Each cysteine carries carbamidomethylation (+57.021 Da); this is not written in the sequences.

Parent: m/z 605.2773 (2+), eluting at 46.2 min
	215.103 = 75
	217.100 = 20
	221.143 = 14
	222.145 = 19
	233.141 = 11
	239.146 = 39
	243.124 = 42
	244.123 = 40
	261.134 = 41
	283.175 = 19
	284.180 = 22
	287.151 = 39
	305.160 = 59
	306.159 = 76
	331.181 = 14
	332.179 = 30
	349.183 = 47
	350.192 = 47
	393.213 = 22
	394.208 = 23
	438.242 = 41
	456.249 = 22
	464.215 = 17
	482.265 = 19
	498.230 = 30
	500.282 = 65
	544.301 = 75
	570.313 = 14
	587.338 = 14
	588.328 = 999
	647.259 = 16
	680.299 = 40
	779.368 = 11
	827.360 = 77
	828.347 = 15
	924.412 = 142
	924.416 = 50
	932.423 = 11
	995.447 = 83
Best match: DVAPFSEDAMK (prob. 0.99)
Share of listed intensity explained: 20%
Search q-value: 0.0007
Order not fixed by the main ion series: D1-V2, S6-E7, D8-K11
Annotation:
b2 215.103
y3-H2O 331.181
y4 464.215
y9^2 498.230
y6 680.299
y7 827.360
y8 924.412
y9 995.447

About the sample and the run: Organism of origin: Oncorhynchus mykiss. Experimental condition: material: posterior intestinal mucosa; treatment: Yersinia ruckeri biotype 1 (CSF007-82) bath exposure; time: 3 days post exposure; extract: FASP tryptic digest. Protein digestion was performed with trypsin. Instrument of acquisition: TripleTOF 5600.